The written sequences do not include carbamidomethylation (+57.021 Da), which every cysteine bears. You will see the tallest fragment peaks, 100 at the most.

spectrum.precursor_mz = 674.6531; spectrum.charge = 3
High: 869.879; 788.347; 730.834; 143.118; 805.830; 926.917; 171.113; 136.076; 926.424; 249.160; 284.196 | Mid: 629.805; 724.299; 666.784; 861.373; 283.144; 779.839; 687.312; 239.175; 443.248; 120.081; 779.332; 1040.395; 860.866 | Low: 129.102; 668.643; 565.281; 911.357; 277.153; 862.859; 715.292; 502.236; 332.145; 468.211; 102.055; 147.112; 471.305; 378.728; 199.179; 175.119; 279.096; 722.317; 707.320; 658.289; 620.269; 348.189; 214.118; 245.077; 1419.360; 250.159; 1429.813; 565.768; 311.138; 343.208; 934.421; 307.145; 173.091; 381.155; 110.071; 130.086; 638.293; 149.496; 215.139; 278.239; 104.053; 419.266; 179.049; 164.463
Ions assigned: 147.11 = y1 +K; 471.31 = y4 +PAR; 378.73 = y6 2+ +ER; 443.25 = y7 2+ +E; 565.28 = y9 2+ +ED; 629.81 = y10 2+ +E; 687.31 = y11 2+ +D; 730.83 = y12 2+ +S; 788.35 = y13 2+ +D; 869.88 = y14 2+ +Y; 926.42 = y15 2+ +L; 171.11 = b2 +GL; 284.20 = b3 +L; 129.10 = y1-H2O; 130.09 = y1-NH3; 722.32 = y12-NH3 2+; 779.84 = y13-NH3 2+; 860.87 = y14-H2O 2+; 861.37 = y14-NH3 2+; 143.12 = a2; 668.64 = precursor-H2O 3+; 245.08 = DE internal; 249.16 = LY-CO internal; 277.15 = LY internal; 279.10 = YD internal; 102.06 = E immonium; 136.08 = Y immonium; 926.92 = y15 2+ iso1
Putative IDs: {"GLLYDSDEEDEERPARK": "99%"}
Modifications: none; Calculated mass: 2020.9338 Da; Precursor error: +1.8 ppm; Intensity explained: 76%; From protein: DNA replication licensing factor MCM2 (MCM2, P49736); Location: 134-150; Taxon: Homo sapiens; Precursor neutral mass: 2020.937 Da; Stretches of unproven order: G1-L2, E9-D10, E12-R13, P14-R16

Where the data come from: The sample was prepared from Homo sapiens. Sample details: material: colorectal tissue, microdissected cells (FFPE); clinical group: cancer. Peptides were produced with trypsin as the protease. Precursor fragmentation: HCD.